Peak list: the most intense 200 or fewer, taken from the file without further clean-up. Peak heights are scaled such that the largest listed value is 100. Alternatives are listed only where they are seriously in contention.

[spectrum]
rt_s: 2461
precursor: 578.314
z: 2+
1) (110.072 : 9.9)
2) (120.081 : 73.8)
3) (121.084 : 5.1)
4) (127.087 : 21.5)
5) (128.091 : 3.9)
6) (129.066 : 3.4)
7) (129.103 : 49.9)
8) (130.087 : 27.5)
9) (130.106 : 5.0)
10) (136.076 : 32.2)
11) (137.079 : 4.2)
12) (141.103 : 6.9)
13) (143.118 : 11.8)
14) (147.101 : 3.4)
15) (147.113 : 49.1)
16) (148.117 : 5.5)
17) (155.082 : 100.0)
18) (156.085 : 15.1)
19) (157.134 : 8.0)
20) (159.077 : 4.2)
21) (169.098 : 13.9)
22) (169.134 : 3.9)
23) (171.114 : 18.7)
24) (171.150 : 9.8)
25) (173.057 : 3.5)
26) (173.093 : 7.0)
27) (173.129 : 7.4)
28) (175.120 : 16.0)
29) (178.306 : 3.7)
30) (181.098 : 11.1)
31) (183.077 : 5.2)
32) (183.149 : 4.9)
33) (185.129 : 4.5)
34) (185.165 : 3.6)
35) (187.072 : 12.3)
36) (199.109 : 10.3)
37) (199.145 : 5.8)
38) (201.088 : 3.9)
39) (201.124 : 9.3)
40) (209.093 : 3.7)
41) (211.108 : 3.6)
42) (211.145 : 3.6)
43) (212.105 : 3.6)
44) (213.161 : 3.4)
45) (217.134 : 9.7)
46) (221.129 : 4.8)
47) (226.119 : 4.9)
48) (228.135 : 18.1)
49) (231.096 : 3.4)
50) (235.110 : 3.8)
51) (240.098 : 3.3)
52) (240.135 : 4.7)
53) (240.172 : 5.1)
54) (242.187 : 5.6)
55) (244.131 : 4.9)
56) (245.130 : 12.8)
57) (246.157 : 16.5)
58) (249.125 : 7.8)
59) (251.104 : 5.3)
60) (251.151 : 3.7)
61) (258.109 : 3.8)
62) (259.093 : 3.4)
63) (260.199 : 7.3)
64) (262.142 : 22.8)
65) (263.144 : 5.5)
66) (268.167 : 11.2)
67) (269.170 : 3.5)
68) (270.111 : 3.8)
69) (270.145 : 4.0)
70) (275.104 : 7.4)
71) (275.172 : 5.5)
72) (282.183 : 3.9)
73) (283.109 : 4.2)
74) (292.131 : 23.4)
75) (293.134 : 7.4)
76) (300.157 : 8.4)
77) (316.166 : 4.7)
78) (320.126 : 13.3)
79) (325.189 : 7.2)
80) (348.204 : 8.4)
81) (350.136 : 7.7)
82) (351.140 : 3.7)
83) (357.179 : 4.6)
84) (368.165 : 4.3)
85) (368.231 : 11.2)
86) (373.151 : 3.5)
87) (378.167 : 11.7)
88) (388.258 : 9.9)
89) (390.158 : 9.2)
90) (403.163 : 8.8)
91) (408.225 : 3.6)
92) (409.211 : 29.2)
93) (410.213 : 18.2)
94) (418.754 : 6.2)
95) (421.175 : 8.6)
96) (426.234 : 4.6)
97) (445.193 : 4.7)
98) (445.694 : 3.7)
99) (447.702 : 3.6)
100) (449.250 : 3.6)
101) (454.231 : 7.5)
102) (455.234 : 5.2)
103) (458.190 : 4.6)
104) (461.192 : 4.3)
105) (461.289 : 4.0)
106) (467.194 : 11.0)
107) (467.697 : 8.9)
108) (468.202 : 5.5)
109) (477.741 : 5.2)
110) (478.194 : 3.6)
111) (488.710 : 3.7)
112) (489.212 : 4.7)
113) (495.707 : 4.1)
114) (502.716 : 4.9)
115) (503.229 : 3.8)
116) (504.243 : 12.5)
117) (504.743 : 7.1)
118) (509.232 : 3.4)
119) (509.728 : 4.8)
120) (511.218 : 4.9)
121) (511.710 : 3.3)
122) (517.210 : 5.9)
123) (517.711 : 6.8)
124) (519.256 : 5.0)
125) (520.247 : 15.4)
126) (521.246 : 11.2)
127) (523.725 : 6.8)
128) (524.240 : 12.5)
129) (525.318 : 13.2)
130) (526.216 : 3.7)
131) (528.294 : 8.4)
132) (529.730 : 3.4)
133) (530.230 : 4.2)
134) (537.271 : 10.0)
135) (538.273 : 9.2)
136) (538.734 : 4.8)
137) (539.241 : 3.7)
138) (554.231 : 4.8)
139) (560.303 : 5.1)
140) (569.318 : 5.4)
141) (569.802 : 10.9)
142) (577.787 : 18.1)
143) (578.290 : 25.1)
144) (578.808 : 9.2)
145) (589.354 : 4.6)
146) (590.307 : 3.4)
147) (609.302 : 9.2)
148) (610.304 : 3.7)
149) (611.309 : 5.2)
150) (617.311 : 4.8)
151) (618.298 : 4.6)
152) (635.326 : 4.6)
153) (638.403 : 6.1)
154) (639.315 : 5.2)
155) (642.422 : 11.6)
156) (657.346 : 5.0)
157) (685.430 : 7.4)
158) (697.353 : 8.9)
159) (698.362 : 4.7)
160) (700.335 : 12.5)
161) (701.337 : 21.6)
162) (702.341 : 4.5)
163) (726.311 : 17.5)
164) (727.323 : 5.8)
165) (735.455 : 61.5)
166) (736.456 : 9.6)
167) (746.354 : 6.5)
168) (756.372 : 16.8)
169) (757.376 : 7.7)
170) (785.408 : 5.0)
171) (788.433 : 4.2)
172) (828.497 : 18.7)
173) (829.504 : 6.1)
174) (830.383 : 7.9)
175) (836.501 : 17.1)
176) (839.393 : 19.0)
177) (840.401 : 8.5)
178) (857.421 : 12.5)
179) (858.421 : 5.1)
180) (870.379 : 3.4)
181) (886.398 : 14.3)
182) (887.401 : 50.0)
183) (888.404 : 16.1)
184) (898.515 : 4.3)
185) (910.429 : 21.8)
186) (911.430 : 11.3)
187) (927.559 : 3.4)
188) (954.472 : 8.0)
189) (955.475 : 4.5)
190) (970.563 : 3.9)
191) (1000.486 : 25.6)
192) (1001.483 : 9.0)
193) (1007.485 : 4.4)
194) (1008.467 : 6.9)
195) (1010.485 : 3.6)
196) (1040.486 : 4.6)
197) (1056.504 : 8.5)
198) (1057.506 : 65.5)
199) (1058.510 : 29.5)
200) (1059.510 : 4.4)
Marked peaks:
147.113,y1+
275.172,y3+
388.258,y4+
525.318,y5+
638.403,y6+
735.455,y7+
368.231,y7++
836.501,y8+
418.754,y8++
173.057,b2+
320.126,b3+
421.175,b4+
129.103,y1-H2O+
130.087,y1-NH3+
201.124,y2-NH3+
403.163,b4-H2O+
292.131,a3+
569.802,precursor-NH3++
348.204,internal PLH
449.250,internal TPLH
461.289,internal PLHI
110.072,imm H
120.081,imm F
121.084,imm F isotope
130.106,y1-H2O+ isotope
148.117,y1+ isotope
293.134,a3+ isotope
736.456,y7+ isotope
ID: N[Deamidated]GFTPLHIGAK, 98%
Formula: C53H82N14O15
Explained intensity: 23%
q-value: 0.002
Order not fixed by the main ion series: N1-G2, G9-A10

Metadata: Sample conditions: organism: Pseudodiploria clivosa; material: coral nubbin (tissue with skeleton). The peptides result from digestion with trypsin. For these measurements the instrument was Orbitrap Fusion Lumos.